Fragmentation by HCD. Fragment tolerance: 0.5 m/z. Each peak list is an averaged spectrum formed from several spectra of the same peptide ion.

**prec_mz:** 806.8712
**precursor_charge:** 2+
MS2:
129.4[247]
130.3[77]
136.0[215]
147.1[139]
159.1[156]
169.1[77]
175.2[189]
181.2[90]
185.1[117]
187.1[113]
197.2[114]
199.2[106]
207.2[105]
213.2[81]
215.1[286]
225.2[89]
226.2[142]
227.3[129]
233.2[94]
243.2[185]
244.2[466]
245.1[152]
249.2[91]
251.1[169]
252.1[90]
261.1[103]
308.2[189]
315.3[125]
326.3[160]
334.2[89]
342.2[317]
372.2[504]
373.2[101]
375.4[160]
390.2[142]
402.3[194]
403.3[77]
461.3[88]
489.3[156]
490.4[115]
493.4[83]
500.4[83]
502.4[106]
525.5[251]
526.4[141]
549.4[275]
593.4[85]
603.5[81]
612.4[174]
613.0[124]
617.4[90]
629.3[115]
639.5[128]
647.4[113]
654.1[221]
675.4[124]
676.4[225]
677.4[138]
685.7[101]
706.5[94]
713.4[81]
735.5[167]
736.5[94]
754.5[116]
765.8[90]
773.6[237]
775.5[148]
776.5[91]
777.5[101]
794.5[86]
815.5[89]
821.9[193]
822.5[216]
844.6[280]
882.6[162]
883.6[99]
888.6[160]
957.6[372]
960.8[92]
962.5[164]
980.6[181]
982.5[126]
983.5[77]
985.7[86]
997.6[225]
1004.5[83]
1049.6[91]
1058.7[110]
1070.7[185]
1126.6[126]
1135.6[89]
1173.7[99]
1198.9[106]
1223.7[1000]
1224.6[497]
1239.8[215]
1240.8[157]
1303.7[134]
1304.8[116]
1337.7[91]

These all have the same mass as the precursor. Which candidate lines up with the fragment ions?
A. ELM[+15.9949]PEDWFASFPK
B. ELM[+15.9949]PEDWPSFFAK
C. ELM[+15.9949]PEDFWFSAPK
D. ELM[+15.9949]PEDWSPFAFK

The answer is ELM[+15.9949]PEDFWFSAPK, option C.

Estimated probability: 99%
Fragment assignments: y1 = 147.1, y2 = 244.2, y3 = 315.3, y4 = 402.3, y5 = 549.4, y6 = 735.5, y7 = 882.6, y8 = 997.6, y9 = 1126.6, y10 = 1223.7, y10^2 = 612.4, b2 = 243.2, b3 = 390.2, y2-H2O = 226.2, y8-NH3 = 980.6, b2-H2O = 225.2, b3-H2O = 372.2, b6-H2O = 713.4, a2 = 215.1, W immonium = 159.1, b3-H2O iso1 = 373.2, y6 iso1 = 736.5, y7 iso1 = 883.6, y10 iso1 = 1224.6